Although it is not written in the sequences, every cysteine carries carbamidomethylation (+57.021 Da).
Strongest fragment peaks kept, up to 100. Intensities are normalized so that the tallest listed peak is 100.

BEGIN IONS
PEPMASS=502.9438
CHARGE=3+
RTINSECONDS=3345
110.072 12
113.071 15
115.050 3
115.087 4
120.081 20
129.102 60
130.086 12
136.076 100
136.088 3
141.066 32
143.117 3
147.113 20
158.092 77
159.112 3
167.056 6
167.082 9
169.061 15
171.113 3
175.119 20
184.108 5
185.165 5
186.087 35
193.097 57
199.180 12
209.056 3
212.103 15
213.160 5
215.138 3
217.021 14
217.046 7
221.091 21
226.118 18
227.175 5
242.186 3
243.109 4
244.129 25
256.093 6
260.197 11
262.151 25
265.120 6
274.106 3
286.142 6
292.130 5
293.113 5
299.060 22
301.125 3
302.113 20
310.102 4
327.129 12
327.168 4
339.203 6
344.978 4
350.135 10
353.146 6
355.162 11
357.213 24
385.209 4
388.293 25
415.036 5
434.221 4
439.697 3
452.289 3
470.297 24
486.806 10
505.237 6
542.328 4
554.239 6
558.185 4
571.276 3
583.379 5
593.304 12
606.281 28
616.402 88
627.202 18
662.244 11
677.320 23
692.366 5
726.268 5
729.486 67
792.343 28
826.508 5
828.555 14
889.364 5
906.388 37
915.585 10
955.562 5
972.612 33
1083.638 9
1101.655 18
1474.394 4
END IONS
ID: NAGYEGSVIIDKLK - 99%
Modifications: none
Calculated monoisotopic mass: 1505.8090 Da
Mass error: +0.4 ppm
Bonds covered: 11 of 13
From protein: Chaperonin GroEL (groEL, Q8CWW6)
Residues: 454-467
Taxon: Streptococcus mutans
Annotated peaks: immonium Y 136.076 | y5 616.402 | a2 158.092 | y6 729.486 | y1-H2O 129.102 | GY-CO internal 193.097 | b2 186.087 | y9 972.612 | y3 388.293 | DK internal 244.129 | IIDK internal 470.297 | IDK internal 357.213 | GY internal 221.091 | y1 147.113 | y10 1101.655 | b2-NH3 169.061 | y7 828.555 | y1-NH3 130.086 | II-CO internal 199.180 | y2 260.197 | b7-NH3 662.244 | y9^2 486.806 | y8 915.585 | GYE internal 350.135 | y10-H2O 1083.638 | YE-CO internal 265.120 | EGS-H2O internal 256.093 | AGY internal 292.130 | YE internal 293.113 | VI internal 213.160 | VI-CO internal 185.165 | II internal 227.175 | b3 243.109 | y10-H2O^2 542.328 | y2-H2O 242.186 | EGS internal 274.106

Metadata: The origin of the sample is Streptococcus mutans serotype C. The sample: material: cytoplasmic membrane; medium: Terleckyj defined medium; genotype: srtA deletion. Protease: trypsin. The measurements were made on Q Exactive HF.